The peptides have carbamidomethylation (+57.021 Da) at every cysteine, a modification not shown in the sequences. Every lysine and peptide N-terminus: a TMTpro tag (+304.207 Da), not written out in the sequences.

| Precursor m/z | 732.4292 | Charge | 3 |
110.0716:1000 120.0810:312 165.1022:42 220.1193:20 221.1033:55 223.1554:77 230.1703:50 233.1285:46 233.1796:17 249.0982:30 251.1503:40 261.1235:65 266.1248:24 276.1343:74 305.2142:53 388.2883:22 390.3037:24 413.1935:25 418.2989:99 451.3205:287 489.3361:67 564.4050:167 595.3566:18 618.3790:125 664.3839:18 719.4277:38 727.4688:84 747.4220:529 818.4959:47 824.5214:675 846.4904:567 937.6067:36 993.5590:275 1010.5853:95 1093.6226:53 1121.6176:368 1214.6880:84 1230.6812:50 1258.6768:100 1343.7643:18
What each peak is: 110.07 is H immonium | 120.08 is F immonium | 223.16 is int. HI-CO | 233.13 is int. PY-CO | 251.15 is int. HI | 261.12 is int. PY | 266.12 is int. QH | 276.13 is int. FQ | 305.21 is tag ion | 390.30 is a(1) | 413.19 is int. FQH | 418.30 is b(1) | 451.32 is y(1) | 489.34 is b(2) | 564.41 is y(2) | 618.38 is b(3) | 719.43 is a(4) | 727.47 is y(3) | 747.42 is b(4) | 818.50 is a(5) | 824.52 is y(4) | 846.49 is b(5) | 937.61 is y(5) | 993.56 is b(6) | 1093.62 is a(7) | 1121.62 is b(7) | 1230.68 is a(8) | 1258.68 is b(8)
Ranking: {"LAEEVFQHIPYIK": "99%"}
Modified residues: only the fixed ones | Elemental formula: C92[13C]14H165N19[15N]4O26 | Monoisotopic mass: 2194.2647 Da | Precursor mass error: +0.5 ppm | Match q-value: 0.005 | Neutral mass: 2194.266 Da | Termini: one end was not made by the enzyme | Order taken from the database: none

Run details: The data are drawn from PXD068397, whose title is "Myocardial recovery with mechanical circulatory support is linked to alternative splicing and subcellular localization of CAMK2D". The sample originates from Homo sapiens. Enzyme used for proteolysis: trypsin. Data were collected on Q Exactive HF-X. Note that fragments of known charge are reported as if singly charged.